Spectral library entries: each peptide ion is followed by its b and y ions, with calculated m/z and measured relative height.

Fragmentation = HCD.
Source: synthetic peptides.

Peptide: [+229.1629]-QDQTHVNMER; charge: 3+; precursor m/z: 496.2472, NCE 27
175.119 31 y1
393.190 51 y6++
420.214 100 b5++
435.202 11 y3
443.714 11 y7++
469.748 29 b6++
473.256 46 b2
507.743 17 y8++
526.770 23 b7++
549.245 82 y4
592.290 9 b8++
601.314 31 b3
648.313 88 y5
656.811 26 b9++
702.362 49 b4
785.372 20 y6
839.421 8 b5

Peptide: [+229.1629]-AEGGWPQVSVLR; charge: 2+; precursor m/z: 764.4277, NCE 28
175.119 54 y1
288.203 8 y2
301.207 37 b1
430.250 64 b2
474.303 8 y4
487.271 14 b3
544.293 19 b4
573.372 6 y5
730.372 100 b5
798.483 71 y7
955.484 15 b7
984.562 10 y8
1041.584 7 y9
1054.552 16 b8
1098.605 48 y10
1141.584 9 b9
1227.648 24 y11
1240.652 11 b10
1353.736 20 b11

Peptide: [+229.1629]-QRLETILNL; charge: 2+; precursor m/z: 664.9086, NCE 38
132.102 7 y1
246.145 36 y2
358.229 4 b1
359.229 6 y3
378.732 36 b4++
429.256 65 b5++
485.798 96 b6++
486.298 30 y8++
514.330 6 b2
542.340 100 b7++
599.361 99 b8++
756.457 11 b4
815.487 2 y7
857.504 24 b5
970.588 37 b6
971.588 16 y8
1083.672 24 b7
1197.715 6 b8